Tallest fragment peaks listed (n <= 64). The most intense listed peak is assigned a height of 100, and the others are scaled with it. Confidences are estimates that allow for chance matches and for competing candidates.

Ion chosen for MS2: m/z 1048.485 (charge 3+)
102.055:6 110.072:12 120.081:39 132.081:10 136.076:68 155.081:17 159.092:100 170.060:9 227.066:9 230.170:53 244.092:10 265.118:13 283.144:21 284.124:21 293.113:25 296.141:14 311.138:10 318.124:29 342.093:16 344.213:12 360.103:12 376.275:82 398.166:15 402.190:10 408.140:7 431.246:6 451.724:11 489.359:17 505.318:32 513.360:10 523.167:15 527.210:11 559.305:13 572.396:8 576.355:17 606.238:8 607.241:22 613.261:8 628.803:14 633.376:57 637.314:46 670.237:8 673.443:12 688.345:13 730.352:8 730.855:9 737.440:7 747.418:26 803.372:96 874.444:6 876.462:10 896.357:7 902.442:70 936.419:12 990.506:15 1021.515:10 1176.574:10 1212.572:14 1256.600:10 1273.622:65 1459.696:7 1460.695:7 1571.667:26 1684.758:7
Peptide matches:
- (tmt)-NSQEDVFYEDDIWPGENENGAEK(tmt) - 99%
Molecular formula: C131[13C]8H201N31[15N]2O50; Share of listed intensity explained: 83%; Species: Mus musculus; Order taken from the database: F7-Y8, E9-D11, G15-E16
Assigned peaks: 102.06 = E immonium, 120.08 = F immonium, 136.08 = Y immonium, 155.08 = internal-PG, 159.09 = W immonium, 230.17 = cleaved tag, 244.09 = internal-EN, 265.12 = internal-YE-CO, 283.14 = internal-FY-CO, 284.12 = internal-PGE, 293.11 = internal-YE, 311.14 = internal-FY, 342.09 = internal-EDD-H2O, 344.21 = b(1)+, 360.10 = internal-EDD, 376.28 = y(1)+, 398.17 = internal-PGEN, 408.14 = internal-YED, 431.25 = b(2)+, 505.32 = y(2)+, 523.17 = internal-YEDD, 527.21 = internal-PGENE, 559.31 = b(3)+, 576.36 = y(3)+, 628.80 = y(10)-NH3++, 633.38 = y(4)+, 637.31 = y(10)++, 688.35 = b(4)+, 730.35 = y(11)++, 730.86 = y(11)++ isotope, 747.42 = y(5)+, 803.37 = b(5)+, 874.44 = a(6)+, 876.46 = y(6)+, 902.44 = b(6)+, 990.51 = y(7)+, 1176.57 = y(9)+, 1212.57 = b(8)+, 1256.60 = y(10)-NH3+, 1273.62 = y(10)+, 1459.70 = y(11)+, 1460.70 = y(11)+ isotope, 1571.67 = b(11)+, 1684.76 = b(12)+

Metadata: In terms of species, the sample is from Mus musculus. Experimental condition: material: CD4+ T cell blasts; extract: streptavidin affinity purification; mixed: p110δ-AviTag vs control pull-down, unstimulated vs TCR-stimulated. The sample was digested using trypsin. Acquired on Q Exactive Plus with HCD.